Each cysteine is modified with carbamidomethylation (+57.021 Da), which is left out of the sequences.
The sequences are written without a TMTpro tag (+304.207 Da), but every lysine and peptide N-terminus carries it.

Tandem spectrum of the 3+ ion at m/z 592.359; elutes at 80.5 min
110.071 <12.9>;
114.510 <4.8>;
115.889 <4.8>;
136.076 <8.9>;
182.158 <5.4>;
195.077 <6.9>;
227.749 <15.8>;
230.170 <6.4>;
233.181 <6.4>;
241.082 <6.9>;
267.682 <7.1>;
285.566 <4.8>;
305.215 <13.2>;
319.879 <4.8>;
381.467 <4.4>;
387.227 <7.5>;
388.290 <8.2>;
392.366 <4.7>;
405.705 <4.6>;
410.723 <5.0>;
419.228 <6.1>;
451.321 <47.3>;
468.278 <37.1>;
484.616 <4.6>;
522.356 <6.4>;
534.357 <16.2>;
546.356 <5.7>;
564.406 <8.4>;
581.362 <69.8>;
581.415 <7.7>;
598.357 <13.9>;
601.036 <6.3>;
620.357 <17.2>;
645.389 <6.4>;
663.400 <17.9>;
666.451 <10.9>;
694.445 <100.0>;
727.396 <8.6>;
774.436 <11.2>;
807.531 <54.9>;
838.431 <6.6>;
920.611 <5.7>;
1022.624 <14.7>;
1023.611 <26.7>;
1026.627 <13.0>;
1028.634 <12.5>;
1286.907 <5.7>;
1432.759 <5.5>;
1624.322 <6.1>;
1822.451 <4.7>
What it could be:
* YLILLQEM[Oxidation]K 0.98
Modifications: oxidation on M8
Calculated monoisotopic mass: 1774.0560 Da
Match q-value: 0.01
Protein: TBC1 domain family member 2B (TBC1D2B, Q9UPU7)
Taxon: Homo sapiens
Residues the ladder does not order: none
Ions assigned: {"136.076": "imm Y", "305.215": "intact tag", "419.228": "y4-H2O 2+", "451.321": "y1", "468.278": "b1", "534.357": "y2-CH4SO", "581.362": "b2", "598.357": "y2", "645.389": "y8-H2O 2+", "663.400": "y3-CH4SO", "666.451": "a3", "694.445": "b3", "727.396": "y3", "807.531": "b4", "838.431": "y4-NH3", "920.611": "b5"}

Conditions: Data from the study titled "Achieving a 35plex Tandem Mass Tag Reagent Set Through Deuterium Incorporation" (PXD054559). Sample organism: Homo sapiens. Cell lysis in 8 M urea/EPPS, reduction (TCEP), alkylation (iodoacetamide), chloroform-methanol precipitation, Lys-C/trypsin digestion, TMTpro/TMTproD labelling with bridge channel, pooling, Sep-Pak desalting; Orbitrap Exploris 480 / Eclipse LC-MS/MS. Sample details: material: cells. The digesting enzyme was trypsin. Ions fragmented via HCD.